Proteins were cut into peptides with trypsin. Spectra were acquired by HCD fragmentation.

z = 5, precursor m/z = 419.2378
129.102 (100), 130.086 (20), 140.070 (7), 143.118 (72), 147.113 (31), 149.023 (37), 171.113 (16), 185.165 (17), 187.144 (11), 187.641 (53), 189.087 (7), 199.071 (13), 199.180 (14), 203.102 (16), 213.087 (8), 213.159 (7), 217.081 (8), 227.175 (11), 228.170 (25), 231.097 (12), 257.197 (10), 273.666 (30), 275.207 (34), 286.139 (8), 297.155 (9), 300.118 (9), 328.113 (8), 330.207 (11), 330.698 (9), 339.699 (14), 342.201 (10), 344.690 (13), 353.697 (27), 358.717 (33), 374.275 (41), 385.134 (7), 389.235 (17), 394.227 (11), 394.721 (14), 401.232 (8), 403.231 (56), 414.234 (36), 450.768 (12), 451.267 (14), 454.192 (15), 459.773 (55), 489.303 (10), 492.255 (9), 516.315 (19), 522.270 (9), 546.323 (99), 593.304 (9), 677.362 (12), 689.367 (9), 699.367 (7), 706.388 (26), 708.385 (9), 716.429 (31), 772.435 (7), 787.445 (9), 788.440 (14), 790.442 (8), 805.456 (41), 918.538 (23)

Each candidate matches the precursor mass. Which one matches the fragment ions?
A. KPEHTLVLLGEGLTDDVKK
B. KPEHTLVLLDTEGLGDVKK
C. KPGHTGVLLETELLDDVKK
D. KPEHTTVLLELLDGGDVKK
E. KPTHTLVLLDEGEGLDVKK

B, that is, KPEHTLVLLDTEGLGDVKK. Counting the matched b and y ions gives 15 for A, 20 for B, 7 for C, 10 for D and 9 for E.

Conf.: confident
Interpreted peaks: {"129.10": "y1-H2O", "130.09": "y1-NH3", "143.12": "internal GL-CO", "147.11": "y1", "171.11": "internal GL", "185.17": "internal LV-CO", "187.64": "y3(2+)", "189.09": "internal DT-CO", "199.07": "internal DT-H2O", "199.18": "internal LL-CO", "203.10": "internal TE-CO", "213.09": "internal TE-H2O", "213.16": "internal LV", "217.08": "internal DT", "227.18": "internal LL", "228.17": "internal VK", "231.10": "internal TE", "257.20": "y2-H2O", "273.67": "y5(2+)", "275.21": "y2", "286.14": "internal LGD", "297.16": "b5(2+)", "330.21": "y6(2+)", "342.20": "internal LLD", "344.69": "b6-H2O(2+)", "353.70": "b6(2+)", "358.72": "y7(2+)", "374.28": "y3", "394.23": "b7-H2O(2+)", "394.72": "b7-NH3(2+)", "403.23": "b7(2+)", "414.23": "y8-H2O(2+)", "450.77": "b8-H2O(2+)", "451.27": "internal HTLV", "459.77": "b8(2+)", "489.30": "y4", "492.26": "b4", "516.32": "b9(2+)", "522.27": "y10-H2O(2+)", "546.32": "y5", "593.30": "b5", "677.36": "internal PEHTLV", "689.37": "b6-NH3", "706.39": "b6", "708.39": "b13-H2O(2+)", "716.43": "y7", "787.45": "b7-H2O", "805.46": "b7", "918.54": "b8"}